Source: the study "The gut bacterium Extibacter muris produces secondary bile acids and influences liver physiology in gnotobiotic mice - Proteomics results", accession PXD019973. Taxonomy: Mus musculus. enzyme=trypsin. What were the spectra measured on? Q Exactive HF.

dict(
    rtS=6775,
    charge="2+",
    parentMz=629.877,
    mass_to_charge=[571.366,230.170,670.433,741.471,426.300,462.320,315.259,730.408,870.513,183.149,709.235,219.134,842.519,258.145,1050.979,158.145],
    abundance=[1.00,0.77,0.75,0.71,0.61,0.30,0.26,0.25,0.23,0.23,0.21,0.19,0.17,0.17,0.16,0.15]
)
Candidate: (tmt)-LLDVAELGSL
Conf.: 0.99
Monoisotopic mass: 1257.7383 Da | Share of listed intensity explained: 69% | Bonds covered: 5 of 9 | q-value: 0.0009 | Source protein: Leucine-rich HEV glycoprotein (Lrg1, Q91XL1) | Species: Mus musculus | Neutral mass: 1257.739 Da | Order not shown by the fragments: L1-D3, L7-G8, S9-L10
Assignments:
219.13 y(2)
230.17 whole tag
258.15 y(3)-H2O
315.26 a(1)
571.37 b(3)
670.43 b(4)
741.47 b(5)
842.52 a(6)
870.51 b(6)